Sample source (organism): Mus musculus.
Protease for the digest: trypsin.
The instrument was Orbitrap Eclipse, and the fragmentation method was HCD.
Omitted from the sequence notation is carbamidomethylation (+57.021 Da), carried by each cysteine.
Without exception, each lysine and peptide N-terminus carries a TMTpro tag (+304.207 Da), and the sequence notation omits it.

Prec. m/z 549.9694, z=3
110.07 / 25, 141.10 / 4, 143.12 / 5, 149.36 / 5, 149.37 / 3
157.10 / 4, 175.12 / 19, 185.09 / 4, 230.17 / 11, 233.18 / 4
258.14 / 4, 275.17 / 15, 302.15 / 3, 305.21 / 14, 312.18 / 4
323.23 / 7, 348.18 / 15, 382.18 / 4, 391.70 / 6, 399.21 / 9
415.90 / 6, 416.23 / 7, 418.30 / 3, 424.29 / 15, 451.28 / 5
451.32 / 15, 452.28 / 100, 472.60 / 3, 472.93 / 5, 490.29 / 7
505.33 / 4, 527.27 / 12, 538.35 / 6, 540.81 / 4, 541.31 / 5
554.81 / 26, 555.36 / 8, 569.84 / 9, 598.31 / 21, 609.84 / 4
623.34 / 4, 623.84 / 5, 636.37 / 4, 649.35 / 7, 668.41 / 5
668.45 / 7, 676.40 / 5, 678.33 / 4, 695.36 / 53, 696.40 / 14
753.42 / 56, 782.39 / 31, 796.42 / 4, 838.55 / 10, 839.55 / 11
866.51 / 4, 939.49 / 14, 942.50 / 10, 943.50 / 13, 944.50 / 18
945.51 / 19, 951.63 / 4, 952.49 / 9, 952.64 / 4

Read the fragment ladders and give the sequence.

The precursor is at m/z 549.9694, its charge is 3+, and its neutral mass is 1646.886 Da.

y ladder, read from the C-terminal end, beginning with water plus a proton (19.018):
y1 175.12: +156.10 = R
y2 312.18: +137.06 = H
y3 399.21: +87.03 = S
y4 527.27: +128.06 = Q
y5 598.31: +71.04 = A
y6 695.36: +97.05 = P
y7 782.39: +87.03 = S
y9 952.49: +170.10 = a gap (could be A + V, or G + L/I, in either order)
From: last y ion; to: whole peptide (MH+); difference: 695.40 = a gap of unknown composition

From a start of one proton (1.007), the b ions read from the N-terminal end:
b1 452.28: +451.27 = F with the terminal +304.21
b3 696.40: +244.12 = a gap (could be F + P, or L/I + M, in either order)
b4 753.42: +57.02 = G
b5 866.51: +113.09 = L/I

From these steps alone: F(244.12 Da)GLSPAQSHR. Read L as L or I.

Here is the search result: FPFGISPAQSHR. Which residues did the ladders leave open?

244.12 = PF (calculated 244.121)
Whole peptide: calculated 1646.885 Da, measured 1646.886.

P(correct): 99%
What each peak is: imm. H = 110.07 | internal SP-CO = 157.10 | y(1) = 175.12 | internal SP = 185.09 | internal GIS = 258.14 | internal PFG = 302.15 | whole tag = 305.21 | y(2) = 312.18 | y(6)++ = 348.18 | y(3)-NH3 = 382.18 | y(7)++ = 391.70 | y(3) = 399.21 | a(1) = 424.29 | b(1) = 452.28 | y(4) = 527.27 | y(5) = 598.31 | a(3) = 668.41 | y(6)-NH3 = 678.33 | y(6) = 695.36 | b(3) = 696.40 | b(4) = 753.42 | y(7) = 782.39 | b(5) = 866.51 | y(9) = 952.49